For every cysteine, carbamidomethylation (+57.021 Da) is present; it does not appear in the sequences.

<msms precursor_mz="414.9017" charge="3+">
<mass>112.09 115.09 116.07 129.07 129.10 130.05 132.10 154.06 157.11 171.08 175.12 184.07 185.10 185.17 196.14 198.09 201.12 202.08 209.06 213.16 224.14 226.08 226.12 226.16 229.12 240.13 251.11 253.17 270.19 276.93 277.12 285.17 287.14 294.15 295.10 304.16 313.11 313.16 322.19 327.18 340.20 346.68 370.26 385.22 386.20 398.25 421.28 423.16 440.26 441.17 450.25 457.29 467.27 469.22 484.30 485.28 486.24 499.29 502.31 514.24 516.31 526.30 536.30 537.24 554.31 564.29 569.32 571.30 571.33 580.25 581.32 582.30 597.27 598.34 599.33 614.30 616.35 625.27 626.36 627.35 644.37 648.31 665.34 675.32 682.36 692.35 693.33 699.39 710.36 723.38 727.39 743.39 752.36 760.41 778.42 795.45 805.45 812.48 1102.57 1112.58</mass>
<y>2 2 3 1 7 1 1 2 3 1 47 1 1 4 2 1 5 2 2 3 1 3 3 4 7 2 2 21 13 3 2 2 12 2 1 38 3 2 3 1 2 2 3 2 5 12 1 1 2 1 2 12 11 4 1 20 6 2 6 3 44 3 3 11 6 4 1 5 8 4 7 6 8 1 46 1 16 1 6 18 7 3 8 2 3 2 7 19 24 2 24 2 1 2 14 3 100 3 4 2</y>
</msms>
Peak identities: 112.09 imm(R-NH3), 157.11 y1-H2O, 175.12 y1, 184.07 SN-H2O internal, 185.17 LV-CO internal, 201.12 VE-CO internal, 202.08 SN internal, 213.16 LV internal, 229.12 VE internal, 253.17 b2-NH3, 270.19 b2, 285.17 RQ internal, 287.14 y2-NH3, 304.16 y2, 370.26 a3, 385.22 y3-H2O, 386.20 y3-NH3, 398.25 b3, 457.29 a4, 467.27 b4-H2O, 485.28 b4, 486.24 RQSN internal, 499.29 y4-NH3, 516.31 y4, 571.33 a5, 581.32 b5-H2O, 582.30 b5-NH3, 599.33 b5, 626.36 y5-H2O, 627.35 y5-NH3, 644.37 y5, 699.39 a6, 710.36 b6-NH3, 727.39 b6, 1112.58 y9-NH3
Top candidate: LRQSNQLVER
Match confidence: 99%
Modifications: none | Chemical formula: C51H91N19O17 | Intensity explained: 59% | Cleavages seen: 7 of 9 | Observed mass: 1241.683 Da

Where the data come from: Derived from Caenorhabditis elegans. The digestion used chymotrypsin.